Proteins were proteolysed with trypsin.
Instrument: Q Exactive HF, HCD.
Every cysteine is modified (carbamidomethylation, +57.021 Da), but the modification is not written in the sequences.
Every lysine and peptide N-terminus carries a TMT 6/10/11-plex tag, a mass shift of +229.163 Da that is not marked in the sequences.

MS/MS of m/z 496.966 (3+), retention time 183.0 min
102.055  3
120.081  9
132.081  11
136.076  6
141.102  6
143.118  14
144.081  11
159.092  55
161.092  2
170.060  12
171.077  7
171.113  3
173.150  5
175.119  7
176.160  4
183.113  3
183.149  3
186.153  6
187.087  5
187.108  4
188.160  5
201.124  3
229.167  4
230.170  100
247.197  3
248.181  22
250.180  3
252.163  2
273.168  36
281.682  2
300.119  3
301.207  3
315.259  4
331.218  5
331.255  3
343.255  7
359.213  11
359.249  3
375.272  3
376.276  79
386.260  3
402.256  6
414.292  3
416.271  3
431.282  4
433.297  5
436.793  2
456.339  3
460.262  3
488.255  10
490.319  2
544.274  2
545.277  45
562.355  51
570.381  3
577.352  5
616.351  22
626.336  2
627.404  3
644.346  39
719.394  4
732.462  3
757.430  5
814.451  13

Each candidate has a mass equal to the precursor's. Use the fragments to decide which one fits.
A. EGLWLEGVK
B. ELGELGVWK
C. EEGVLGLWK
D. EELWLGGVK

C, peptide EEGVLGLWK.

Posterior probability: 0.99
Peaks accounted for: y1 +K 376.276 | y2 +W 562.355 | y2++ 281.682 | y4 +GL 732.462 | b1 +E 359.213 | b2 +E 488.255 | b3 +G 545.277 | b4 +V 644.346 | b5 +L 757.430 | b6 +G 814.451 | y1-NH3 359.249 | y2-NH3++ 273.168 | b4-H2O 626.336 | a1 331.218 | a2 460.262 | a4 616.351 | int LG-CO 143.118 | int LG 171.113 | imm(E) 102.055 | imm(W) 159.092 | cleaved tag 230.170